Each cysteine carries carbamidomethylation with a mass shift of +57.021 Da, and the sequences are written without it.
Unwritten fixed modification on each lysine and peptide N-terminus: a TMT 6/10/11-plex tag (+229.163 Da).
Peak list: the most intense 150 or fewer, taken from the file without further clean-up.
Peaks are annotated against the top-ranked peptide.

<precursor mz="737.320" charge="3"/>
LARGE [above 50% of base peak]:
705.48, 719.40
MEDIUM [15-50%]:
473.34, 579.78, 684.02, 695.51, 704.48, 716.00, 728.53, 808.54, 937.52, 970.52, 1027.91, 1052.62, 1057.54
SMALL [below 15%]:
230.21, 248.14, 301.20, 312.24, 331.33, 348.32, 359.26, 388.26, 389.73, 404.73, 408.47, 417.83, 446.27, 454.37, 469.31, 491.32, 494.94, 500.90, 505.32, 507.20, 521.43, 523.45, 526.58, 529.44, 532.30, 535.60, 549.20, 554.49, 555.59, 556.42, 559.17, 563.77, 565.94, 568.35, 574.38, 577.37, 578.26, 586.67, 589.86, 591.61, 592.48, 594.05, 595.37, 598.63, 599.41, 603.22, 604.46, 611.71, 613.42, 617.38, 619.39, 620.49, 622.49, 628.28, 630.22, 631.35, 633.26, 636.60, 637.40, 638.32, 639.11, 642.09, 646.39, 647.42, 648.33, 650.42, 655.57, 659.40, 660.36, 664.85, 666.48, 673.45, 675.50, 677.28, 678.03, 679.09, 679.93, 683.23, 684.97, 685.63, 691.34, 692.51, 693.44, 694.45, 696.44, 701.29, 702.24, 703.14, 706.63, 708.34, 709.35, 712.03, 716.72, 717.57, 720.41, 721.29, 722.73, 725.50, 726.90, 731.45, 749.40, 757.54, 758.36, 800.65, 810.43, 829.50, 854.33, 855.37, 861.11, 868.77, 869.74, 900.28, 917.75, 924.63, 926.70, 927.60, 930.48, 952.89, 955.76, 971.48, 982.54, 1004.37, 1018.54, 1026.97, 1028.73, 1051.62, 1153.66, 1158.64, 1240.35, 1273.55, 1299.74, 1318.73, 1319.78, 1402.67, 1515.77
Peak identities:
m/z 312.24: y2
m/z 532.30: y4
m/z 810.43: y6
m/z 970.52: y7
m/z 1057.54: y8
m/z 529.44: y8^2+
m/z 1158.64: y9
m/z 579.78: y9^2+
m/z 1273.55: y10
m/z 1402.67: y11
m/z 388.26: b2
m/z 808.54: b5
m/z 937.52: b6
m/z 1052.62: b7
m/z 1153.66: b8
m/z 577.37: b8^2+
m/z 868.77: b13^2+
m/z 1018.54: b15^2+
m/z 637.40: y10^2+ or y15^3+
m/z 695.51: y5 or b4
m/z 971.48: y7 isotope
Putative peptide: ASFCLEDTSCDYGYHR (confidence 0.99)
Mods: only the fixed ones; Calculated monoisotopic mass: 2208.9407 Da; Backbone bonds with an ion: 11 of 15; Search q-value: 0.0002; Protein: Protein-lysine 6-oxidase (Lox, P28301); Location: 315-330; Species: Mus musculus; Measured neutral mass: 2208.938 Da

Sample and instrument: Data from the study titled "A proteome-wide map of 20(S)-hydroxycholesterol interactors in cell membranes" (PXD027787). Source organism: Mus musculus. Sample conditions: strain: NIH3T3; material: cell lysate; extract: biotinylated 20(S)-hydroxycholesterol probe pulldown; method: TMT10plex labelling, real-time search. The digestion used trypsin. MS/MS fragmentation: CID. Expect fragment mass errors of up to 0.5 m/z.